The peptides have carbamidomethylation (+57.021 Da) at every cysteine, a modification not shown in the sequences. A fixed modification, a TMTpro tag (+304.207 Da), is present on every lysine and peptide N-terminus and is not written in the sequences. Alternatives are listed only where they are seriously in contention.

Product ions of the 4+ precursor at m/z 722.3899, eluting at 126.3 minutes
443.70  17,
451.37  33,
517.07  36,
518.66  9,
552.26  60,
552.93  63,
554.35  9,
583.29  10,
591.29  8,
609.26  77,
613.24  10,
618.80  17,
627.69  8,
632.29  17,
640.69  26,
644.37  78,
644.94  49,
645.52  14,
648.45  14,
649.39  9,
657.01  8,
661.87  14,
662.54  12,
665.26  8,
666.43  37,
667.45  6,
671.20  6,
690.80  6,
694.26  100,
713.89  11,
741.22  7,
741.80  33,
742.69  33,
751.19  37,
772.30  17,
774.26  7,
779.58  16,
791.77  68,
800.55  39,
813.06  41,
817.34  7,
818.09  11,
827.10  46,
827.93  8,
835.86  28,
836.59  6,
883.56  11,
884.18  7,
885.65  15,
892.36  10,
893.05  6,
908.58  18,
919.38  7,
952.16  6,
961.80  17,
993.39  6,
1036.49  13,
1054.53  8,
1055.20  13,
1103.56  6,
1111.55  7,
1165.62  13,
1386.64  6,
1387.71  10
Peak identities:
m/z 451.37: y1
m/z 552.26: y2
m/z 627.69: y8(2+)
m/z 648.45: y3-H2O
m/z 666.43: y3
m/z 667.45: y3 M+1
m/z 671.20: y9(2+)
m/z 694.26: b10(2+)
m/z 751.19: y10(2+)
m/z 772.30: b4
m/z 774.26: b11(2+)
m/z 779.58: y4
m/z 800.55: y11(2+)
m/z 817.34: b12(2+)
m/z 835.86: y12(2+)
m/z 883.56: y13-H2O(2+)
m/z 885.65: b5
m/z 892.36: y13(2+)
m/z 961.80: b14(2+)
m/z 1054.53: b16(2+)
m/z 1103.56: b7
m/z 1386.64: b10
Peptide call: QEPLLFALAVCSQCADINTK - very strong, 99%
Chemical formula: C114[13C]14H210N28[15N]4O38S2 | Mass error: +1.0 ppm | Cleavages seen: 13 of 19 | Protein: RNA-binding protein Ro60 (RO60, O08848) | Residues: 89-108 | Species: Mus musculus | Measured neutral mass: 2885.530 Da

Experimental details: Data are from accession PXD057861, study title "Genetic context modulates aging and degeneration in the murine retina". The sample originates from Mus musculus. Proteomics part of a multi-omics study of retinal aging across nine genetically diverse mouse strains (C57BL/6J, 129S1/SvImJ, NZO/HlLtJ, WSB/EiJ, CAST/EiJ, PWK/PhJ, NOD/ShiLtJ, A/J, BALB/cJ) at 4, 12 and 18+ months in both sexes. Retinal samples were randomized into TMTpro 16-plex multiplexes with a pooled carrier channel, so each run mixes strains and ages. Proteolysis: trypsin. Fragment spectra were generated by CID and measured on Orbitrap Eclipse. MS2 resolution: low (0.5 m/z tolerance).